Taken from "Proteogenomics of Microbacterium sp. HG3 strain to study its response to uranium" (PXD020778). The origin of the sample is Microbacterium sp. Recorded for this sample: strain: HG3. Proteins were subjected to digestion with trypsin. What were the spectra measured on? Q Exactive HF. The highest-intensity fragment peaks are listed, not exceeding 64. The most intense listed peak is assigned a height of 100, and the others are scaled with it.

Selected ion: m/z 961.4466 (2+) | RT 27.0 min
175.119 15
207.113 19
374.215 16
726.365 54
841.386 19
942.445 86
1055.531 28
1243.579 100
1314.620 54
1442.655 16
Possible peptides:
1. SFTGSQAGMITDSQHGAAR (prob. 99%)
Molecular formula: C78H124N26O29S; Intensity explained: 100%; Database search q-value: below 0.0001; Precursor neutral mass: 1920.879 Da; Stretches of unproven order: S1-S5, G8-M9, S13-H15, G16-A18
Explained peaks: 175.119 (y1) | 207.113 (a2) | 374.215 (y4) | 726.365 (y7) | 841.386 (y8) | 942.445 (y9) | 1055.531 (y10) | 1243.579 (y12) | 1314.620 (y13) | 1442.655 (y14)